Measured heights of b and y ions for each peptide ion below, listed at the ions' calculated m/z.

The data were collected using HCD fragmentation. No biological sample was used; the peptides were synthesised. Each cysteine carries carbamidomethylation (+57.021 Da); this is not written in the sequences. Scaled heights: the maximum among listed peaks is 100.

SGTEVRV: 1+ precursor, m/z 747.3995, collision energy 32
246.108 16 b3
274.187 35 y2
373.256 100 y3
375.151 47 b4
474.219 16 b5
630.321 36 b6

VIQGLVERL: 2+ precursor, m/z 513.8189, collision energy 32
213.160 18 b2
258.661 2 y4 2+
288.203 8 y2
341.218 4 b3
398.240 5 b4
407.743 2 y7 2+
417.246 21 y3
464.285 1 y8 2+
516.314 26 y4
629.398 12 y5
686.420 77 y6
814.478 100 y7
927.562 6 y8

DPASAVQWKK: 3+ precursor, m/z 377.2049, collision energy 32
147.113 90 y1
213.087 49 b2
275.208 68 y2
284.124 30 b3
295.176 10 y4 2+
344.711 45 y5 2+
371.156 10 b4
380.229 32 y6 2+
423.745 49 y7 2+
442.193 9 b5
459.264 26 y8 2+
461.287 100 y3
541.262 6 b6
589.346 72 y4
688.414 57 y5
759.451 46 y6
846.483 26 y7
917.520 10 y8

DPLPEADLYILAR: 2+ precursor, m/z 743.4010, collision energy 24
175.119 2 y1
213.087 22 b2
246.156 2 y2
326.171 40 b3
359.240 3 y3
423.224 3 b4
472.324 3 y4
552.266 2 b5
580.819 78 y10 2+
623.304 2 b6
635.388 5 y5
637.361 24 y11 2+
685.888 1 y12 2+
748.472 5 y6
863.499 6 y7
934.536 8 y8
1063.578 6 y9
1160.631 100 y10
1273.715 4 y11

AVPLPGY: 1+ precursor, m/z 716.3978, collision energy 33
171.113 2 b2
239.103 2 y2
268.166 14 b3
336.155 100 y3
381.250 2 b4
449.239 3 y4
546.292 7 y5

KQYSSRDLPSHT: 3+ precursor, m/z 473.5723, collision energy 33
120.066 22 y1
129.066 3 y2 2+
221.108 3 y4 2+
257.124 43 y2
257.161 10 b2
344.156 6 y3
375.698 2 b6 2+
413.214 8 y7 2+
420.224 3 b3
433.212 10 b7 2+
441.209 27 y4
456.730 3 y8 2+
489.754 19 b8 2+
500.246 13 y9 2+
538.280 11 b9 2+
554.293 10 y5
581.778 100 y10 2+
645.807 40 y11 2+
650.326 5 b11 2+
978.500 3 b8
999.485 6 y9

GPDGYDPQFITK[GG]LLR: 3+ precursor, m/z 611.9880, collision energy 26
155.081 16 b2
175.119 18 y1
270.108 29 b3
288.203 19 y2
327.130 7 b4
372.740 23 y5 2+
401.287 18 y3
429.282 16 y6 2+
490.193 11 b5
502.816 13 y7 2+
605.220 42 b6
615.372 98 y9 2+
643.425 29 y4
672.885 29 y10 2+
744.473 100 y5
754.417 13 y11 2+
782.928 30 y12 2+
830.332 43 b8
840.441 56 y13 2+
857.557 41 y6
977.400 42 b9
1004.625 30 y7
1090.484 8 b10
1229.736 6 y9

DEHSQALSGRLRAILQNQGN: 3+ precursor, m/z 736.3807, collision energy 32
133.061 31 y1
190.082 15 y2
245.077 7 b2
318.141 7 y3
382.136 49 b3
432.184 4 y4
469.168 13 b4
541.255 2 b10 2+
597.226 6 b5
668.263 6 b6
670.381 3 y12 2+
675.847 2 b12 2+
713.897 7 y13 2+
767.908 6 b14 2+
770.439 10 y14 2+
781.348 2 b7
805.958 23 y15 2+
824.450 8 b15 2+
869.987 31 y16 2+
888.479 23 b16 2+
913.503 100 y17 2+
945.501 27 b17 2+
982.033 13 y18 2+
1009.530 13 b18 2+
1038.041 11 b19 2+

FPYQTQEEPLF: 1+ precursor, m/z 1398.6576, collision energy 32
245.128 74 b2
279.170 37 y2
376.223 84 y3
408.192 66 b3
536.250 100 b4
637.298 58 b5
894.399 45 b7
1023.442 53 b8

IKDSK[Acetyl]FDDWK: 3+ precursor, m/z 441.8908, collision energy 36
147.113 38 y1
242.186 21 b2
333.192 100 y2
357.213 15 b3
444.245 6 b4
448.219 22 y3
563.246 35 y4
605.791 5 y9 2+
614.351 7 b5
710.314 33 y5
880.420 2 y6
967.452 6 y7
1082.479 5 y8

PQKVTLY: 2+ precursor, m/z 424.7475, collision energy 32
182.081 100 y1
226.119 51 b2
277.668 4 b5 2+
295.165 14 y2
334.211 7 b6 2+
354.214 33 b3
453.282 34 b4
554.330 21 b5
623.376 12 y5
667.414 8 b6
751.435 7 y6